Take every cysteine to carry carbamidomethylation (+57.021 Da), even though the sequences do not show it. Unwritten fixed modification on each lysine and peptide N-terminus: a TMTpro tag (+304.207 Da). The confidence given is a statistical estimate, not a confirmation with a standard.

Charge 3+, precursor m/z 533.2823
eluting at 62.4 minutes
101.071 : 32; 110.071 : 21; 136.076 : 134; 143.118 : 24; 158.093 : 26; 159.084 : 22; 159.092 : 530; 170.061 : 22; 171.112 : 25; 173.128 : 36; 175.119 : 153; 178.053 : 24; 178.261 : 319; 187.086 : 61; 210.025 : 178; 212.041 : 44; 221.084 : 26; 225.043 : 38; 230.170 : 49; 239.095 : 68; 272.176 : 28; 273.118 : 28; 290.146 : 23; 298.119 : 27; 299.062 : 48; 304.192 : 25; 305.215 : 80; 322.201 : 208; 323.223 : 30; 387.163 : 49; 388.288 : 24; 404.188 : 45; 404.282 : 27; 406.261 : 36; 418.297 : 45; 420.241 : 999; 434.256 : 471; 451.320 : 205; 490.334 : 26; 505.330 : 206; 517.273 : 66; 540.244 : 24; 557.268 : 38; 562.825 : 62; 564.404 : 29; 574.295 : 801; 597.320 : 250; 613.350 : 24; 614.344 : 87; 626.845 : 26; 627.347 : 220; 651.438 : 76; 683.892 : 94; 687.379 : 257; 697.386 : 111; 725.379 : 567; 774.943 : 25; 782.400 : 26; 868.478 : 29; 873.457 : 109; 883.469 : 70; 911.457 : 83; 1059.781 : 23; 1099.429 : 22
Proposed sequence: EYQWIGLNDR
Assignment confidence: 0.99
Mods: only the fixed ones; Mass error: +1.9 ppm; Bond coverage: 9 of 9; Observed mass: 1596.825 Da
Fragment annotation:
175.119 y1
290.146 y2
404.188 y3
517.273 y4
574.295 y5
687.379 y6
873.457 y7
434.256 b1
597.320 b2
725.379 b3
911.457 b4
158.093 y1-NH3
273.118 y2-NH3
387.163 y3-NH3
557.268 y5-NH3
406.261 a1
697.386 a3
883.469 a4
143.118 int. IG-CO
171.112 int. IG
101.071 immonium Q
136.076 immonium Y
159.092 immonium W
305.215 whole tag

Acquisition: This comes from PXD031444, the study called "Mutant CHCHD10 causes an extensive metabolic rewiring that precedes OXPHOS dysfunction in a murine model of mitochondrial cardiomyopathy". The sample was prepared from Mus musculus. Sample conditions: material: heart. Digestion was done with trypsin. Recorded with HCD fragmentation (instrument: Orbitrap Fusion Lumos).